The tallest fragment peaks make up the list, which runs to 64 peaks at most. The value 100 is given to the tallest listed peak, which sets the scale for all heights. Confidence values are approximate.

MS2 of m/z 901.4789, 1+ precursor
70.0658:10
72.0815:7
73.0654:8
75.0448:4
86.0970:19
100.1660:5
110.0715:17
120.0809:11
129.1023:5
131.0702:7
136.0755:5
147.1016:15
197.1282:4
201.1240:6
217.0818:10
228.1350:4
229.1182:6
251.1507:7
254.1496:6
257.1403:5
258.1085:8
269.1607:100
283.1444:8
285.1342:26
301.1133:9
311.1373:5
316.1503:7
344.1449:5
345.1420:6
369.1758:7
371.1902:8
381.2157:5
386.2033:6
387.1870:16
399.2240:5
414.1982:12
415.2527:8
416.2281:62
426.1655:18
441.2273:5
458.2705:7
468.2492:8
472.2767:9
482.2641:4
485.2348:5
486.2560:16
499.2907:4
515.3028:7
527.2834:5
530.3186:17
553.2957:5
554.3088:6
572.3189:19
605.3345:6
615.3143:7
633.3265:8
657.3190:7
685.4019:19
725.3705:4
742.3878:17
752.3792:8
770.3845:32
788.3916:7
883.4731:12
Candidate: SEIGVFHL (high)
Mods: none; Calculated mass: 900.4705 Da; Precursor error: +1.2 ppm; Matched intensity: 62%; Bond coverage: 6 of 7; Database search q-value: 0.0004; Organism: Homo sapiens; Stretches of unproven order: S1-E2
Labelled peaks: 269.16 y2+, 416.23 y3+, 770.38 b7+, 285.13 int(FH), 685.40 y6+, 86.10 imm L/I, 572.32 y5+, 110.07 imm H, 742.39 a7+, 486.26 b5+, 387.19 b4+, 883.47 precursor-H2O+, 120.08 imm F, 217.08 b2+, 468.25 b5-H2O+, 752.38 b7-H2O+, 633.33 b6+, 251.15 y2-H2O+, 615.31 b6-H2O+, 72.08 imm V, 369.18 b4-H2O+, 515.30 y4+, 399.22 int(EIGV), 441.23 int(GVFH), 257.14 int(FH-CO)

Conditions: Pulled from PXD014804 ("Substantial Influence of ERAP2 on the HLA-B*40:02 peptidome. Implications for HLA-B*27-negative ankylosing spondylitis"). Biological source: Homo sapiens. Experimental condition: strain: HMy2.C1R transfected with HLA-B*40:02; material: B lymphoblastoid cells; extract: HLA class I-bound peptides (W6/32 immunoaffinity, acid elution). Which protease was used? None; the peptides were measured undigested. Mass spectrometer: Q Exactive. Fragmentation method: HCD.